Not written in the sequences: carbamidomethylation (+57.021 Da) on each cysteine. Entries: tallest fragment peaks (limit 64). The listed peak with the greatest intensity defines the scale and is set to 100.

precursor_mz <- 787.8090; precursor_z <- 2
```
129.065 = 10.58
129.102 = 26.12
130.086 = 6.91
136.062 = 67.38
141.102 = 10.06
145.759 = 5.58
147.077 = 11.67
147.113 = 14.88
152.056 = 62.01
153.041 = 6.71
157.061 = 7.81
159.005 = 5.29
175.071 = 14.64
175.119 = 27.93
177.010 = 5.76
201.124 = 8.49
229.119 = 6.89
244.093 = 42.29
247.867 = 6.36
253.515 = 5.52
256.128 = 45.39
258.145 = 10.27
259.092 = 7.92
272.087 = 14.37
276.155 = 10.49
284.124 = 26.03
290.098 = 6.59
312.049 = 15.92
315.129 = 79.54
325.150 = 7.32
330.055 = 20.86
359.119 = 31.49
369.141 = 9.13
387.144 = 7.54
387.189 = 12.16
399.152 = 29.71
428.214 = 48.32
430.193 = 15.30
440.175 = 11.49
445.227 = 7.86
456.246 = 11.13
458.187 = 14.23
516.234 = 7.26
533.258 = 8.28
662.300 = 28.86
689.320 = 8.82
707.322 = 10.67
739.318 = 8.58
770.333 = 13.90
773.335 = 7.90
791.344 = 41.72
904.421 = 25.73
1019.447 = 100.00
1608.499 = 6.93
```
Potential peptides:
- SSDS[+79.9663]VDIEEQEEK: almost certain, 98%
PTMs: phosphorylation on S4; Chemical formula: C59H96N15O33P; Theoretical neutral mass: 1573.6033 Da; Precursor mass error: +0.1 ppm; Intensity explained: 38%; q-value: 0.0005; Measured neutral mass: 1573.603 Da; Residues the ladder does not order: S4-V5, Q10-E11
Peak labels:
* 147.113 = y1
* 276.155 = y2
* 533.258 = y4
* 662.300 = y5
* 791.344 = y6
* 904.421 = y7
* 1019.447 = y8
* 175.071 = b2
* 290.098 = b3
* 129.102 = y1-H2O
* 130.086 = y1-NH3
* 258.145 = y2-H2O
* 387.189 = y3-H2O
* 516.234 = y4-NH3
* 773.335 = y6-H2O
* 157.061 = b2-H2O
* 272.087 = b3-H2O
* 359.119 = b4-H3PO4
* 458.187 = b5-H3PO4
* 147.077 = a2

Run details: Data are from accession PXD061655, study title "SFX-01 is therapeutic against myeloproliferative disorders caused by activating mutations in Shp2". This one is from Mus musculus. The study tests whether the sulforaphane complex SFX-01 inhibits hyperactive Shp2 in a Ptpn11 D61G mouse model of Noonan syndrome. For phosphoproteomics, CD11b+ myeloid bone marrow cells from wild-type or Ptpn11 D61G heterozygous mice were treated with PBS or 10 µM SFX-01 for 2 h, and their phosphopeptides were profiled. Sample details: material: CD11b+ myeloid bone marrow cells; genotype: Ptpn11 D61G heterozygous; time: 2 h; medium: serum-free medium; extract: TiO2-enriched phosphopeptides. For digestion, trypsin was used. The measurements were made on Q Exactive.